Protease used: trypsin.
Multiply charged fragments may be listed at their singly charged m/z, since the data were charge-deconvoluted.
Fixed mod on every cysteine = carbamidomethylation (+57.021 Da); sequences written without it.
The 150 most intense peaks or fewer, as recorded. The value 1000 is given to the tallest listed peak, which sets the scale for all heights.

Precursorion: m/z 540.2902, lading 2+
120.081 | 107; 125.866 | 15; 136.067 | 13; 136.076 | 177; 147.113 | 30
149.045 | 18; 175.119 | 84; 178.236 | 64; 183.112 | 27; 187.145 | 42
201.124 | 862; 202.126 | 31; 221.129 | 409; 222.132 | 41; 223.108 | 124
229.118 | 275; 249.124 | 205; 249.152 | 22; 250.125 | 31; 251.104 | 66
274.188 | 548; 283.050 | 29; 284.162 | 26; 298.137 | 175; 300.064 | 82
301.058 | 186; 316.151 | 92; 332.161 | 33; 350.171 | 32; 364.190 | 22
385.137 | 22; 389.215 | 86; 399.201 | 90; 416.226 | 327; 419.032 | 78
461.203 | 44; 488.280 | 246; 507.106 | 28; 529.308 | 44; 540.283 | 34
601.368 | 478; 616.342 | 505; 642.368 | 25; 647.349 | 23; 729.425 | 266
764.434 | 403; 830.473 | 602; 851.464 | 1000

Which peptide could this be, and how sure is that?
{"DLSYIVDVR": "99%"}

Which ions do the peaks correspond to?
immonium Y at 136.076, y(1) at 175.119, a(2) at 201.124, a(2) 13C at 202.126, internal SY-28 at 223.108, b(2) at 229.118, internal SY at 251.104, y(2) at 274.188, b(3)-18 at 298.137, b(3) at 316.151, internal LSY at 364.190, y(3) at 389.215, b(4)-18 at 461.203, y(4) at 488.280, y(5) at 601.368, y(6) at 764.434, y(7) at 851.464

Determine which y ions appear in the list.
y1, y2, y3, y4, y5, y6 and y7.

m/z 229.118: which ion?
m/z 229.118 is labelled b(2), which refers to the first 2 residues (DL), charge 1+.

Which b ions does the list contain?
b2 and b3.

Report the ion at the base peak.
Ion y(7) is the peak at m/z 851.464: the last 7 residues (SYIVDVR), charge 1+.